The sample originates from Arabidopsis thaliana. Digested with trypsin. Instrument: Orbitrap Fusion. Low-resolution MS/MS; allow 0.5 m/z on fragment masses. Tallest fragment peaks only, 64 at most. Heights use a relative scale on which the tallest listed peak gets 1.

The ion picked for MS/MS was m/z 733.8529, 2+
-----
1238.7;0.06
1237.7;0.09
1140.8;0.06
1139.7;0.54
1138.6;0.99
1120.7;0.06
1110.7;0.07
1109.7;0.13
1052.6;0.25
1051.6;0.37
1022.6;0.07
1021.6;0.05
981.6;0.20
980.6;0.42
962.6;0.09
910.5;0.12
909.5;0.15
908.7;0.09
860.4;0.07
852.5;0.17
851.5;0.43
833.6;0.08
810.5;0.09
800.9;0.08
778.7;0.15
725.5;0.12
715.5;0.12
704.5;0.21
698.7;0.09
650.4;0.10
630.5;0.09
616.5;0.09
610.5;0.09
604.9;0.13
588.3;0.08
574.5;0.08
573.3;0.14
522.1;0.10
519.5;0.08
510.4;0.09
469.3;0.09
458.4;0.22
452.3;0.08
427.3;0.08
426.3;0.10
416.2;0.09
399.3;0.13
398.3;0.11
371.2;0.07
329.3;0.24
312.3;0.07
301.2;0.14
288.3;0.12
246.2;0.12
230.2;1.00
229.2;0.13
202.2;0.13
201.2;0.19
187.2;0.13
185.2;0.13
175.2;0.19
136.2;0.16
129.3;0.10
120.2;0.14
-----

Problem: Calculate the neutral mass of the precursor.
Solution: 1465.691 Da, calculated as (m/z − 1.00728) × 2.

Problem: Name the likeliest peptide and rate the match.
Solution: DNVSAEFMDGILR
Estimated confidence: firm

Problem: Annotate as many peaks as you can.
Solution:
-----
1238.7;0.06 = y11 M+1
1237.7;0.09 = y11
1140.8;0.06 = ?
1139.7;0.54 = y10 M+1
1138.6;0.99 = y10
1120.7;0.06 = y10-18
1110.7;0.07 = ?
1109.7;0.13 = ?
1052.6;0.25 = y9 M+1
1051.6;0.37 = y9
1022.6;0.07 = ?
1021.6;0.05 = ?
981.6;0.20 = y8 M+1
980.6;0.42 = y8
962.6;0.09 = y8-18
910.5;0.12 = ?
909.5;0.15 = ?
908.7;0.09 = ?
860.4;0.07 = ?
852.5;0.17 = y7 M+1
851.5;0.43 = y7
833.6;0.08 = y7-18
810.5;0.09 = ?
800.9;0.08 = ?
778.7;0.15 = ?
725.5;0.12 = ?
715.5;0.12 = ?
704.5;0.21 = y6
698.7;0.09 = ?
650.4;0.10 = ?
630.5;0.09 = ?
616.5;0.09 = ?
610.5;0.09 = ?
604.9;0.13 = ?
588.3;0.08 = a6
574.5;0.08 = ?
573.3;0.14 = y5
522.1;0.10 = ?
519.5;0.08 = ?
510.4;0.09 = ?
469.3;0.09 = b5-18
458.4;0.22 = y4
452.3;0.08 = ?
427.3;0.08 = ?
426.3;0.10 = y7^2
416.2;0.09 = b4
399.3;0.13 = b4-17
398.3;0.11 = b4-18
371.2;0.07 = ?
329.3;0.24 = b3
312.3;0.07 = b3-17
301.2;0.14 = a3
288.3;0.12 = y2
246.2;0.12 = ?
230.2;1.00 = b2
229.2;0.13 = ?
202.2;0.13 = ?
201.2;0.19 = ?
187.2;0.13 = ?
185.2;0.13 = ?
175.2;0.19 = y1
136.2;0.16 = ?
129.3;0.10 = ?
120.2;0.14 = Imm-F
-----

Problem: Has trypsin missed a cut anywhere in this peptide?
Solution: Missed cleavages: none.